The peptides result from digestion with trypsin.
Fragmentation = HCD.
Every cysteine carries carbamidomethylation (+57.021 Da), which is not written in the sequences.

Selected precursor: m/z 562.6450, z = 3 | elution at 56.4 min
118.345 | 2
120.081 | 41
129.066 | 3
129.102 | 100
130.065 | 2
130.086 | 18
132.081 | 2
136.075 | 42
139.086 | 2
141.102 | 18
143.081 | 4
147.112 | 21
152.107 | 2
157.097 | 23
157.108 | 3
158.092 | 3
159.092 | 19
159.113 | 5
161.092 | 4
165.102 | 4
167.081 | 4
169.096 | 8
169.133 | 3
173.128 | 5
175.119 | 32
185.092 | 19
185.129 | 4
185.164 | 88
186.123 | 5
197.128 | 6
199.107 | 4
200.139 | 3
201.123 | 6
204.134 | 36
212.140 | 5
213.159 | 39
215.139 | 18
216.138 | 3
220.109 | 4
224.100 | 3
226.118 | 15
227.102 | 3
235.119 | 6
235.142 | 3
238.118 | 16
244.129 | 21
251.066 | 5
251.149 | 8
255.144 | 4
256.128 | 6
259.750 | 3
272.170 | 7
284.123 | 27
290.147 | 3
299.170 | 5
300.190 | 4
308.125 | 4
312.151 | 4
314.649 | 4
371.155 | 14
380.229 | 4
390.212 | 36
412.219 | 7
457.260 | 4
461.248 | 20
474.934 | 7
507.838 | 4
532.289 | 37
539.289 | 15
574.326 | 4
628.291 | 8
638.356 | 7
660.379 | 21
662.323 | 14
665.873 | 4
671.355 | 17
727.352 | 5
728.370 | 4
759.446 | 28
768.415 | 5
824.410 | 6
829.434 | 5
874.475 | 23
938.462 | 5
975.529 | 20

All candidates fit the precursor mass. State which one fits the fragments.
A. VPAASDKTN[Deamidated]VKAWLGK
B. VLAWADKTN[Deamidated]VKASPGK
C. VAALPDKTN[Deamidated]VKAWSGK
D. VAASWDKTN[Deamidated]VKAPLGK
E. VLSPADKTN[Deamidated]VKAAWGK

VLSPADKTN[Deamidated]VKAAWGK, listed as E. Totals of matched b and y ions: 5 for A, 3 for B, 2 for C, 3 for D and 12 for E.

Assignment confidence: secure, 99%
Peak identities:
129.10,y1-H2O
185.16,a2
213.16,b2
532.29,y5
390.21,y3
204.13,y2
759.45,y7
284.12,int. PAD
874.48,y8
147.11,y1
660.38,y6
461.25,y4
975.53,y9
159.09,immonium W
130.09,y1-NH3
238.12,int. SPA-H2O
371.16,int. SPAD
628.29,int. PADKTN[Deamidated]
412.22,int. PADK
256.13,int. SPA
186.12,y2-H2O
300.19,b3
728.37,y14-H2O++
380.23,y7++